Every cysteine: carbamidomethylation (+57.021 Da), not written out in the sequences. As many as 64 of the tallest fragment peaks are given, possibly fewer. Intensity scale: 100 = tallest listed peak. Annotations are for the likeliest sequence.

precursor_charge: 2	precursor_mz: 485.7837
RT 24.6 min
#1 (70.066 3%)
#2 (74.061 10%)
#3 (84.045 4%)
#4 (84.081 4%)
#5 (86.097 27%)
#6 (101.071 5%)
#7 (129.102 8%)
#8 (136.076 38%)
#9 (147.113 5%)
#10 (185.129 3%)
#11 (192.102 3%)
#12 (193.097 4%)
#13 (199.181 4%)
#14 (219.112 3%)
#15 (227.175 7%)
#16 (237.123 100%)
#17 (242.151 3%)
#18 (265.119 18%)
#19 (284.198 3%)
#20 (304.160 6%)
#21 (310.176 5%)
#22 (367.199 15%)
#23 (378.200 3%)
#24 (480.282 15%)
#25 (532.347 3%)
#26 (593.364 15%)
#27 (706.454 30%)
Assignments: 74.061 (a1), 84.081 (K-NH3 immonium), 86.097 (L/I immonium), 129.102 (y1-H2O), 136.076 (Y immonium), 147.113 (y1), 199.181 (internal LL-CO), 227.175 (internal LL), 237.123 (a2), 265.119 (b2), 284.198 (internal LLG), 310.176 (y2), 367.199 (y3), 378.200 (b3), 480.282 (y4), 593.364 (y5), 706.454 (y6)
Peptide candidates: {"TYLLLGYK": "confident"}
Modified residues: none
Calculated mass: 969.5535 Da
Precursor mass error: -0.7 ppm
Backbone bonds with an ion: 6 of 7
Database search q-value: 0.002
Protein: Serine/threonine-protein kinase MARK2 (MARK2, Q7KZI7)
Position in protein: 357-364
Organism: Homo sapiens
Specificity: one end was not made by the enzyme

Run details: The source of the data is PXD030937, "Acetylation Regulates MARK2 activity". Species: Homo sapiens. MARK2-KR immunoprecipitated from transfected 293A cells, SDS-PAGE, band excised, reduced, alkylated, in-gel trypsin digested, C18 desalted; Easy nLC 1200, PepMap C18 25 cm, 60 min gradient, Q Exactive HF DDA top15 HCD; Proteome Discoverer search with phospho and acetyl variable modifications. Sample details: strain: 293A; material: immunopurified MARK2 gel band from transfected cells; genotype: MARK2-K82R (kinase inactive) overexpression. Digestion of the proteins employed trypsin. The fragmentation method was HCD, and the measurements were made on Q Exactive HF.